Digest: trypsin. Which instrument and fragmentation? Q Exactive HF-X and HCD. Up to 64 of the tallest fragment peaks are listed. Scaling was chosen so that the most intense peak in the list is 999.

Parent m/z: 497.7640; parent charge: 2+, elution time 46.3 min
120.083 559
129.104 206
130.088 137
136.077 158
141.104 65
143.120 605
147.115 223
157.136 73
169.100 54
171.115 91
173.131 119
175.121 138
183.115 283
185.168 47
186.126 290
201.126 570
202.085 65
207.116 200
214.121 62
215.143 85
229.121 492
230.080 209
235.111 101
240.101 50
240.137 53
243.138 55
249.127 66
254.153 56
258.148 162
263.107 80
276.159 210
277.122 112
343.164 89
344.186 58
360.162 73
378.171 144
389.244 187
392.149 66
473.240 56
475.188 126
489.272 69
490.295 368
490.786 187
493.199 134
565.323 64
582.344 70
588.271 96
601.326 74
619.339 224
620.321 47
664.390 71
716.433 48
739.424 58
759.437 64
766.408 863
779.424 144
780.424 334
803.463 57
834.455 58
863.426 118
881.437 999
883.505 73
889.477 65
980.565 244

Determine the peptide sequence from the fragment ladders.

In neutral form, the 2+ precursor at m/z 497.7640 has a mass of 993.513 Da.

y ladder as read from the C-terminus, with water plus a proton (19.018) as the base:
y1 147.115: +128.097 = K
y2 276.159: +129.044 = E
y3 389.244: +113.085 = L/I
y4 490.295: +101.051 = T
y5 619.339: +129.044 = E
y6 766.408: +147.069 = F
y7 881.437: +115.029 = D
Step from the last y ion to MH+: 113.08 = L/I

The peptide IDFETLEK is the match, with a theoretical mass of 993.502 Da. The mass differences alone cannot distinguish L from I.

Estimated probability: 99%
Peak labels:
y1	147.115
y2	276.159
y3	389.244
y4	490.295
y5	619.339
y6	766.408
y7	881.437
b2	229.121
y1-H2O	129.104
y1-NH3	130.088
y2-H2O	258.148
y5-H2O	601.326
y7-H2O	863.426
b5-H2O	588.271
a2	201.126
internal TL	215.143
internal DF-CO	235.111
internal LE	243.138
internal FE-CO	249.127
internal DF	263.107
internal FE	277.122
internal ETL	344.186
internal FET-H2O	360.162
internal FET	378.171
internal DFE	392.149
internal DFET	493.199
immonium F	120.083